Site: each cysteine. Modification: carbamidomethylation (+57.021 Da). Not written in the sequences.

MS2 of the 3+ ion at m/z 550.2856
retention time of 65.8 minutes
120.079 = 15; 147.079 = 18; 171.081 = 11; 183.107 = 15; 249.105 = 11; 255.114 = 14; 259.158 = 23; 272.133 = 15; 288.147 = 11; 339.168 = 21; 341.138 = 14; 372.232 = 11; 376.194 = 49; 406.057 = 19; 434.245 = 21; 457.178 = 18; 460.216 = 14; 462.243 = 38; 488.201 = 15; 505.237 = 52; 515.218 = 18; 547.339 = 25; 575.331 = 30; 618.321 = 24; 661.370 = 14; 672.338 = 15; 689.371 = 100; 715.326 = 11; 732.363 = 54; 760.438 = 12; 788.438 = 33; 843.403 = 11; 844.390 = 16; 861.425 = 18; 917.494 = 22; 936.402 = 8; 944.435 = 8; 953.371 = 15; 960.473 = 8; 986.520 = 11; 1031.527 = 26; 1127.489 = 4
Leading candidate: RFASINVENIESNR
Confidence in the match: 0.99
Next best: n/a
PTMs: none
Molecular formula: C69H113N23O24
Monoisotopic mass: 1647.8329 Da
Mass error: +1.3 ppm
Share of listed intensity explained: 60%
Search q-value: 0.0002
Order not fixed by the main ion series: R1-S4, S12-R14
What each peak is:
- 376.194: y(3)
- 505.237: y(4)
- 618.321: y(5)
- 732.363: y(6)
- 960.473: y(8)
- 462.243: b(4)
- 575.331: b(5)
- 689.371: b(6)
- 788.438: b(7)
- 917.494: b(8)
- 1031.527: b(9)
- 272.133: y(2)-NH3
- 843.403: y(7)-H2O
- 844.390: y(7)-NH3
- 672.338: b(6)-NH3
- 547.339: a(5)
- 120.079: immonium F

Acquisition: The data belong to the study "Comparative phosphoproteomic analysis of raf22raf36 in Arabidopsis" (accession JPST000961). This one is from Arabidopsis thaliana. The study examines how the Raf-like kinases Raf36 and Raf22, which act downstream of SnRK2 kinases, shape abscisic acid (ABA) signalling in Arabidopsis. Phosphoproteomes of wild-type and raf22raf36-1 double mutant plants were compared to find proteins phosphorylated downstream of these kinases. Digestion: trypsin. The data come from TripleTOF 5600.